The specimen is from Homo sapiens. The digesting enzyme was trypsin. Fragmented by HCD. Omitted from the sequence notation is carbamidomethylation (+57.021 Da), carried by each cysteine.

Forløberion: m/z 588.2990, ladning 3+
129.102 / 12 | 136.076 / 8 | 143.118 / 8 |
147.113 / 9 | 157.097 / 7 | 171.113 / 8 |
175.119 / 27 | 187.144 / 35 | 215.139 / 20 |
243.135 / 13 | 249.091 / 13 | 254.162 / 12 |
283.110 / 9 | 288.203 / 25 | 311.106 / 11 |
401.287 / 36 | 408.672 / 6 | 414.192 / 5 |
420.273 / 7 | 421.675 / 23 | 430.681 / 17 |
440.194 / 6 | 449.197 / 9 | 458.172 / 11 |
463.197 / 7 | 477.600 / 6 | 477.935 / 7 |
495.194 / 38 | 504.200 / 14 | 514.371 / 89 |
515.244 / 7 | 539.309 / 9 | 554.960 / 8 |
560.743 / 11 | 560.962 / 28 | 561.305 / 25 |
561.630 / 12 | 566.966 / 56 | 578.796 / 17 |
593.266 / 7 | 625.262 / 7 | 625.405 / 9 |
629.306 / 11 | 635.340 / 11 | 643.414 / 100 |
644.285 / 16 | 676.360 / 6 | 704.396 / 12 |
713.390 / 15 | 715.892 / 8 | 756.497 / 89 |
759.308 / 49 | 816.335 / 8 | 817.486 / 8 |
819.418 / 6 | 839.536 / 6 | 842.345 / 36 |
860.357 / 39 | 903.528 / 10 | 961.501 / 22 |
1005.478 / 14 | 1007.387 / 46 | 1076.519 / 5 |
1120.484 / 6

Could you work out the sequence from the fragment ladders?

The neutral mass calculated from the precursor m/z 588.2990 and charge 3+ is 1761.875 Da.

Beginning at water plus a proton (19.018), read the y ions from the C-terminus:
y1 175.119: +156.101 = R
y2 288.203: +113.084 = L/I
y3 401.287: +113.084 = L/I
y4 514.371: +113.084 = L/I
y5 643.414: +129.043 = E
y6 756.497: +113.083 = L/I
y7 903.528: +147.031 = M(+15.99)
Delta mass, final y ion to intact peptide (MH+): 859.35 = a gap, not read here

Start at 1.007 (a proton) and follow the b series from the N-terminus:
b2 254.162: +253.155 = a gap (could be P + R, in either order)
b3 414.192: +160.030 = C(+57.02)
b4 515.244: +101.052 = T
b5 644.285: +129.041 = E
b6 759.308: +115.023 = D
b7 860.357: +101.049 = T
b8 1007.387: +147.030 = M(+15.99)
b9 1120.484: +113.097 = L/I

Combined: {253.155}CTEDTM[+15.9949]LELLLR. These steps give only the mass of each gap. I and L are not distinguished.

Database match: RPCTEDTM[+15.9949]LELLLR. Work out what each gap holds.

253.155 = RP (calculated 253.154)
Calculated mass 1761.875 Da; observed 1761.875 Da.

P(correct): 99%
Annotated peaks: y1 = 175.119 | y2 = 288.203 | y3 = 401.287 | y4 = 514.371 | y5 = 643.414 | y6 = 756.497 | y7 = 903.528 | b2 = 254.162 | b3 = 414.192 | b4 = 515.244 | b5 = 644.285 | b6 = 759.308 | b7 = 860.357 | b7++ = 430.681 | b8 = 1007.387 | b8++ = 504.200 | b9 = 1120.484 | b9++ = 560.743 | b10++ = 625.262 | y5-H2O = 625.405 | y7-CH4SO = 839.536 | b7-H2O = 842.345 | b7-H2O++ = 421.675 | b8-H2O++ = 495.194 | parent-CH4SO+++ = 566.966 | LE-CO internal = 215.139 | LE internal = 243.135 | TM[+15.9949] internal = 249.091